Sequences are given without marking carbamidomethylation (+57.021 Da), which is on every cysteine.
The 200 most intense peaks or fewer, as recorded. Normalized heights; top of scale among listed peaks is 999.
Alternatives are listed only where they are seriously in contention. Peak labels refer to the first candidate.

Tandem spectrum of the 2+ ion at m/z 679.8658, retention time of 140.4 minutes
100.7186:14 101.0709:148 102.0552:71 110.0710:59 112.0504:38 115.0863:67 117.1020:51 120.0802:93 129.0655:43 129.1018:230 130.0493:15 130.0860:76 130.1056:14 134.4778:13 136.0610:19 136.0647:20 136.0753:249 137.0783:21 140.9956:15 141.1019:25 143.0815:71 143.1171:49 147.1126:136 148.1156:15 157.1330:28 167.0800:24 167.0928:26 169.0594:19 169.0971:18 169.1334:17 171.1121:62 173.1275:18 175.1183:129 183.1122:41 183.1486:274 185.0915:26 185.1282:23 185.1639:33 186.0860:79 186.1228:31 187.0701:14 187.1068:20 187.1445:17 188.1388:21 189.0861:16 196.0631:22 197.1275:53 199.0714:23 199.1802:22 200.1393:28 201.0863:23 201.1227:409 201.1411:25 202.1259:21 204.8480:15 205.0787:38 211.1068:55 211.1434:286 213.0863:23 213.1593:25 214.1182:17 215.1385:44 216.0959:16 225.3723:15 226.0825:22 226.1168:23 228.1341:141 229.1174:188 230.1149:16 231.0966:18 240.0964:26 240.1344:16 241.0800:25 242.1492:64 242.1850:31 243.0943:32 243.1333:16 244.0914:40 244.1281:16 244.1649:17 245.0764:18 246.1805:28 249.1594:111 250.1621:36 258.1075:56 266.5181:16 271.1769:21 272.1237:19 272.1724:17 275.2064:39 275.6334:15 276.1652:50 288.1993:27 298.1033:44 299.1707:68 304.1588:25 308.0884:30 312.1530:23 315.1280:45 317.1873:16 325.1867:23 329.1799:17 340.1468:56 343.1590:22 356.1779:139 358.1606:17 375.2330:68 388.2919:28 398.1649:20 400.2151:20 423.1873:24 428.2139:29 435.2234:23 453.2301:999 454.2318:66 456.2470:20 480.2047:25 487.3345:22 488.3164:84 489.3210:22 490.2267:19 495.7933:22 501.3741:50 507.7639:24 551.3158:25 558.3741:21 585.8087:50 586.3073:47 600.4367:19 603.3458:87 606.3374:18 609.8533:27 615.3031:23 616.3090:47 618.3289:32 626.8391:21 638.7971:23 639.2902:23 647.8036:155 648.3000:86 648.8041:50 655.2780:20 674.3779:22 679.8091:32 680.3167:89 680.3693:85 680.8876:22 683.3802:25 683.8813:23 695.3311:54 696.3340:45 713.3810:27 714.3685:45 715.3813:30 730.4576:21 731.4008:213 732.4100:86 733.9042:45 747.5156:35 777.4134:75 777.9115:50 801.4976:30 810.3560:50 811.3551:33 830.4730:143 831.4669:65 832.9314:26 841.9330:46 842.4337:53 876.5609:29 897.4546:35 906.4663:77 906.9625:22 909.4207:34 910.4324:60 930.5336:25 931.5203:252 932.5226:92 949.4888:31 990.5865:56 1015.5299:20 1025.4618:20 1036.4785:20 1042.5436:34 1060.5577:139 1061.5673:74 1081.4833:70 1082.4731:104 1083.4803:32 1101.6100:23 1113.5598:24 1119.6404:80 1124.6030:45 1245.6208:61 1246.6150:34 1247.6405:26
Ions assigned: 175.1183 y1, 276.1652 y2, 375.2330 y3, 488.3164 y4, 603.3458 y5, 731.4008 y6, 830.4730 y7, 931.5203 y8, 1060.5577 y9, 171.1121 b2, 299.1707 b3, 428.2139 b4, 714.3685 y6-17, 1042.5436 y9-18, 585.8087 y10-18^2, 143.1171 a2, 271.1769 a3, 400.2151 a4, 101.0709 imm Q, 102.0552 imm E, 489.3210 y4 iso1, 586.3073 y10-18^2 iso1, 732.4100 y6 iso1, 932.5226 y8 iso1, 1061.5673 y9 iso1
Proposed peptide: IGQETVQDIVTR (prob. 0.99)
Error: -2.3 ppm | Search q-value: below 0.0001 | Source protein: Mediator of RNA polymerase II transcription subunit 30 (zgc:114119, Q4V8V8) | Protein positions: 52-63 | Protein's organism: Danio rerio | Observed mass: 1357.717 Da | Order not fixed by the main ion series: I1-G2

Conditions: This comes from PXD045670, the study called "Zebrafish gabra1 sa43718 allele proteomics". This sample is of Danio rerio origin. TCA precipitation, PreOmics iST tryptic digestion, C18 nanoLC (180 min gradient), Q Exactive Plus DDA top10 positive mode, label-free spectral counts. Experimental condition: material: whole brain homogenate. The protein sample was treated with trypsin for digestion.